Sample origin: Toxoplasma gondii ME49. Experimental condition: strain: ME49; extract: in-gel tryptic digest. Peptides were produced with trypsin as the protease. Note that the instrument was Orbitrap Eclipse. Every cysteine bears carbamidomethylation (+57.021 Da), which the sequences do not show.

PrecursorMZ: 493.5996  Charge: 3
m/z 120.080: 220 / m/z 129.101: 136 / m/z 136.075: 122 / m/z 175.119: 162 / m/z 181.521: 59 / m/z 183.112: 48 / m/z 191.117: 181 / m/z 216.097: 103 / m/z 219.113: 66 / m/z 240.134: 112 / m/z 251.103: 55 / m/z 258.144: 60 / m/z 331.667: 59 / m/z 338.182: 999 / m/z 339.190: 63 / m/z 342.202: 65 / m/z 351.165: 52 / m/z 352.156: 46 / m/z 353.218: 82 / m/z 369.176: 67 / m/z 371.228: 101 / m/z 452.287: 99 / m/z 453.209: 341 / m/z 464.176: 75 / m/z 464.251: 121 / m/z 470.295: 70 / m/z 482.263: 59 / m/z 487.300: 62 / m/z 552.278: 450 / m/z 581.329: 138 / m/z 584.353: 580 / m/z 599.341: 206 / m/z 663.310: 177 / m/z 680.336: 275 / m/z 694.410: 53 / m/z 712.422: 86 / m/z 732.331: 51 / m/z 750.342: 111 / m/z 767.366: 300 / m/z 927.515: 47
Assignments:
m/z 338.182: y2
m/z 552.278: y4
m/z 453.209: y3
m/z 767.366: y6
m/z 680.336: y5
m/z 599.341: b5
m/z 663.310: y5-17
m/z 175.119: y1
m/z 581.329: b5-18
m/z 136.075: imm(Y)
m/z 240.134: b2-18
m/z 750.342: y6-17
m/z 216.097: internal SQ
m/z 371.228: b3
m/z 452.287: b4-18
m/z 712.422: b6
m/z 353.218: b3-18
m/z 470.295: b4
m/z 342.202: internal IVE
m/z 258.144: b2
m/z 331.667: y5-18(2+)
m/z 694.410: b6-18
m/z 927.515: b8
Suggested sequence: EKIVEISQVDYR
Posterior probability: 99%
Modified residues: none; Precursor mass error: -0.5 ppm; Explained intensity: 68%; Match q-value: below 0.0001; Protein match: Alveolin domain containing intermediate filament IMC4 (ALV4, A0A125YPZ0); Position in protein: 158-169; Observed mass: 1477.777 Da